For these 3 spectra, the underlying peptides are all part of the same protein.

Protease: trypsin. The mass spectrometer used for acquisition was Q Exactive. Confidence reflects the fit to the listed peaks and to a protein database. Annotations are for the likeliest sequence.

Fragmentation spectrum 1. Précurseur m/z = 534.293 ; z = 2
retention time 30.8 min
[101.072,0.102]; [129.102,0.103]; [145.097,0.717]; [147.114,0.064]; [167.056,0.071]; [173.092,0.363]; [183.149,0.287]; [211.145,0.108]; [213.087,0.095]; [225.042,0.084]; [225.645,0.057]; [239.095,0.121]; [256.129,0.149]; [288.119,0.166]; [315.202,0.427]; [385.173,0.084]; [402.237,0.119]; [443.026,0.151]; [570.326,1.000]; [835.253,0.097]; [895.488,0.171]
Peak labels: 147.114 is y1, 315.202 is y3, 402.237 is y4, 570.326 is y6, 895.488 is y9, 173.092 is b2, 288.119 is b3, 385.173 is b4, 129.102 is y1-H2O, 145.097 is a2, 183.149 is internal-PL-CO, 211.145 is internal-PL, 213.087 is internal-DP, 256.129 is internal-PAS
Sequence: TADPLPASPAK
P(correct): 0.99

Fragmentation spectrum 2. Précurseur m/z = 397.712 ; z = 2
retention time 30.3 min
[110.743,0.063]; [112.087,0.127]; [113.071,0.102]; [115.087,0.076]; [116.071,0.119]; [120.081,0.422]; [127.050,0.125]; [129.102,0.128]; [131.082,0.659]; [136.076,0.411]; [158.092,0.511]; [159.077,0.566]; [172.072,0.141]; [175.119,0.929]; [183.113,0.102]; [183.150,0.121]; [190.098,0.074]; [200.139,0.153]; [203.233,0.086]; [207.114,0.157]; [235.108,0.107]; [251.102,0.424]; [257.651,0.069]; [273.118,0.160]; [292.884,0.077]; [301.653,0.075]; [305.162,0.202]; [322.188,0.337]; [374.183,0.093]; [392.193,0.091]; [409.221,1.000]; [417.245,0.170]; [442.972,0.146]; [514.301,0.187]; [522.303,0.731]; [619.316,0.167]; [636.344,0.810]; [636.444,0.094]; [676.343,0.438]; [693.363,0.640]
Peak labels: 175.119 is y1, 322.188 is y2, 409.221 is y3, 522.303 is y4, 636.344 is y5, 693.363 is y6, 159.077 is b2, 273.118 is b3, 158.092 is y1-NH3, 305.162 is y2-NH3, 392.193 is y3-NH3, 619.316 is y5-NH3, 676.343 is y6-NH3, 131.082 is a2, 172.072 is internal-GN, 207.114 is internal-SF-CO, 235.108 is internal-SF, 112.087 is R-NH3 immonium, 120.081 is F immonium
Sequence: TGNLSFR
P(correct): 0.99

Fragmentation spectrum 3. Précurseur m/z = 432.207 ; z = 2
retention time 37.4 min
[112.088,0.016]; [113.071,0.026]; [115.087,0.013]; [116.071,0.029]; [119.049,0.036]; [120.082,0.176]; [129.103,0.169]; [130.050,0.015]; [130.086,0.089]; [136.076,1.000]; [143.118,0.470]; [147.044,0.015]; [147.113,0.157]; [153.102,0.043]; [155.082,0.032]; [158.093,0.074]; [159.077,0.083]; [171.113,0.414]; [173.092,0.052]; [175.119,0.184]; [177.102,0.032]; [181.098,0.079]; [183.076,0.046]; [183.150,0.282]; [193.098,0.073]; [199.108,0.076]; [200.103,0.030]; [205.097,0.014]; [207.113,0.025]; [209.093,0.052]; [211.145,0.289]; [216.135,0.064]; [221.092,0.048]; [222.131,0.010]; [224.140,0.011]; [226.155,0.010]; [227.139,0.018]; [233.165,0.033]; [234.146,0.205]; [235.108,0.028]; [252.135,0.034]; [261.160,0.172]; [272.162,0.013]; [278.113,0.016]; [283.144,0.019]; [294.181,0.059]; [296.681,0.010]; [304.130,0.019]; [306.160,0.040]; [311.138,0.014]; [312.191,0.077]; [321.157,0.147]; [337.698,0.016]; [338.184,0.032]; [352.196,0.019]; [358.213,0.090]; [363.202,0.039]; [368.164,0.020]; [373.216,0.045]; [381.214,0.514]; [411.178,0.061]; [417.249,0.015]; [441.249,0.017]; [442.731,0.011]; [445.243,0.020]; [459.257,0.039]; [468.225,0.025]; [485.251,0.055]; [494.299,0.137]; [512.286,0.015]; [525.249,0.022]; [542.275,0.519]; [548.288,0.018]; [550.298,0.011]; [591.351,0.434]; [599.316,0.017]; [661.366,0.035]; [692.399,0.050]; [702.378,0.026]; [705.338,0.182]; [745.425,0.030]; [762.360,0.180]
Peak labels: 175.119 is y1, 338.184 is y2, 485.251 is y3, 542.275 is y4, 705.338 is y5, 762.360 is y6, 159.077 is b2, 158.093 is y1-NH3, 321.157 is y2-NH3, 468.225 is y3-NH3, 525.249 is y4-NH3, 304.130 is b3-H2O, 278.113 is internal-GYG, 368.164 is internal-YGF, 112.088 is R-NH3 immonium, 120.082 is F immonium, 136.076 is Y immonium
Sequence: TGYGFYR
P(correct): 0.99
Probably mixed in: VATPIFSK (2+, m/z 431.76): 147.113 is y1, 171.113 is b2, 234.146 is y2, 272.162 is b3, 381.214 is y3, 494.299 is y4, 591.351 is y5, 692.399 is y6

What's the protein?
Lipoprotein (HMPREF9195_01319, A0AA87NMA6, Treponema medium).

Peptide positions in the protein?
TGNLSFR (442-448), TADPLPASPAK (738-748), TGYGFYR (762-768).

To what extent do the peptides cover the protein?
3% coverage, from 25 of 837 residues.